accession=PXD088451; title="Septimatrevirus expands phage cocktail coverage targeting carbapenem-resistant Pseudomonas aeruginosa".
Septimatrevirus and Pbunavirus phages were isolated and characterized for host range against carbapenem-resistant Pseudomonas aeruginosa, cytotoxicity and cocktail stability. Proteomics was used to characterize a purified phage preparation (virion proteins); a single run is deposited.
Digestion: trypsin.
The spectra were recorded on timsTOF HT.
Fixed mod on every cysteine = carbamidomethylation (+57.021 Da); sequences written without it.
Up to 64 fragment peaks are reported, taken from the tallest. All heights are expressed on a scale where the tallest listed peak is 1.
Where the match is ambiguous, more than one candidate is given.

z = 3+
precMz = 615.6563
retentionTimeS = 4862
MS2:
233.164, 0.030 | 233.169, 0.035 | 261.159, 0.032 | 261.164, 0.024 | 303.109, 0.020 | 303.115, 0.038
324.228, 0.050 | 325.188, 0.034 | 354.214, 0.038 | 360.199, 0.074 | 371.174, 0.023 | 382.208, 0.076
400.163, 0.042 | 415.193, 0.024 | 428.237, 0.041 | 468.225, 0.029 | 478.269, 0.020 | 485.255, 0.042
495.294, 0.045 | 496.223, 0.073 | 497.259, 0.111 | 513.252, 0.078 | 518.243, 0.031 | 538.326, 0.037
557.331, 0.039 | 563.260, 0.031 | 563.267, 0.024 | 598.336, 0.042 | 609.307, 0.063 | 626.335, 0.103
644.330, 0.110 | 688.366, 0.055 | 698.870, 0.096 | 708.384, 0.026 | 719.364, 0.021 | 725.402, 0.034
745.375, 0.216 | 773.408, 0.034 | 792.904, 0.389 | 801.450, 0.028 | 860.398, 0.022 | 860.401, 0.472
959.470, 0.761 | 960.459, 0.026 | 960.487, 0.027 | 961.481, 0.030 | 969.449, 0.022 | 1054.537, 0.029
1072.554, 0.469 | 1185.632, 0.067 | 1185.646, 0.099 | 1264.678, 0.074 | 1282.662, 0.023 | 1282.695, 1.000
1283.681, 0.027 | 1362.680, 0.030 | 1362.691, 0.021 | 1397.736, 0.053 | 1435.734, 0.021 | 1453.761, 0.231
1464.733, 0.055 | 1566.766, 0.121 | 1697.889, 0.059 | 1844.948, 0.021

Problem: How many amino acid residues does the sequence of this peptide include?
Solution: A total of 16 residues.

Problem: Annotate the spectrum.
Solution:
* 360.199 = y3+
* 497.259 = y4+
* 644.330 = y5+
* 745.375 = y6+
* 860.401 = y7+
* 959.470 = y8+
* 1072.554 = y9+
* 1185.632 = y10+
* 1282.695 = y11+
* 698.870 = y12++
* 1453.761 = y13+
* 485.255 = y13+++
* 792.904 = y14++
* 1697.889 = y15+
* 261.159 = b2+
* 563.267 = b5+
* 773.408 = b7+
* 1054.537 = y9-H2O+
* 1264.678 = y11-H2O+
* 1435.734 = y13-H2O+
* 1566.766 = y14-H2O+
* 233.164 = a2+
* 1844.948 = precursor+
* 303.115 = internal MGN
* 324.228 = internal PLI
* 325.188 = internal NPL
* 382.208 = internal GNPL
* 400.163 = internal MGNP
* 538.326 = internal PLIVD

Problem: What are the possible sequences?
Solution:
#1 FIMGNPLIVDTFHANR: very strong